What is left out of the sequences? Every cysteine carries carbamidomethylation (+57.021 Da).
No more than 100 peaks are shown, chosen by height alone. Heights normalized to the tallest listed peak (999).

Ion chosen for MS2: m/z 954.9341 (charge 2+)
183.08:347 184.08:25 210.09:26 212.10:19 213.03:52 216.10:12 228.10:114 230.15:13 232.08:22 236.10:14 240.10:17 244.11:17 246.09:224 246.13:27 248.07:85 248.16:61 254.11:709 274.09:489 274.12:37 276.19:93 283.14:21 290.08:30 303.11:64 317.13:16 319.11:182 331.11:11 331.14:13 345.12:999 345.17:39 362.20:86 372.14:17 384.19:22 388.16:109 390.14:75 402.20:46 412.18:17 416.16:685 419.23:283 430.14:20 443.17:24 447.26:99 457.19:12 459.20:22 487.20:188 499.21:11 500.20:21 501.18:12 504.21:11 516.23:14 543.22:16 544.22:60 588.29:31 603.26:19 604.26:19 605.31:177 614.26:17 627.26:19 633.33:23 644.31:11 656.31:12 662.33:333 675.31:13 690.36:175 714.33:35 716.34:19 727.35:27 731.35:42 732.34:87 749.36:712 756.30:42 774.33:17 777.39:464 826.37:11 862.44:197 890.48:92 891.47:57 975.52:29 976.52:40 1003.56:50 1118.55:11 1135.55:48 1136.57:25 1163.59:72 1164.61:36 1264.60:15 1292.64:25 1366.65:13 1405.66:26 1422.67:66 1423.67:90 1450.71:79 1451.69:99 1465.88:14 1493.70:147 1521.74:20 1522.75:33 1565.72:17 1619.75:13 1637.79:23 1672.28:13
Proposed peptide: [Delta:H(2)C(2)]-SCAAAGTECLISGWGNTK (good)
Modifications: an acetaldehyde adduct on the N-terminus; Error: +1.6 ppm; Matched intensity: 58%; Bond coverage: 14 of 17; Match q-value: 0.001; Species: Sus scrofa; Observed mass: 1907.854 Da; Residues whose order the peaks leave open: S1-C2, C9-L10, T17-K18
Annotated peaks:
216.10  internal NT
230.15  y2-H2O
232.08  internal CA
244.11  internal GW
246.09  a2
246.13  internal CL-CO
248.16  y2
274.09  b2
274.12  internal CL
290.08  internal EC
303.11  internal CAA
317.13  a3
331.14  internal SGW
345.12  b3
362.20  y3
388.16  a4
402.20  y4-NH3
416.16  b4
419.23  y4
459.20  a5
487.20  b5
504.21  internal TECL
544.22  b6
605.31  y5
662.33  y6
731.35  y7-H2O
749.36  y7
756.30  b8-H2O
862.44  y8
1135.55  y10
1264.60  y11
1422.67  y13
1423.67  y13 isotope
1493.70  y14

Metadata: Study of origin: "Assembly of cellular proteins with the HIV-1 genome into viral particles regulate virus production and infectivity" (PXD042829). The sample analysed here came from Homo sapiens. ivRIC and PURA/B IP eluates by SP3, Rev IP by FASP, SupT1 lysates by urea digestion; TCEP/CAA, trypsin; nanoLC C18 (30 or 60 min gradient) on Q Exactive, DDA top10 HCD; MaxQuant LFQ/iBAQ. Sample conditions: strain: SupT1; material: virion RNA interactome capture eluate (oligo(dT) capture of purified viral particles). Protease: trypsin. MS/MS acquired on Q Exactive. Note that fragments of known charge are reported as if singly charged.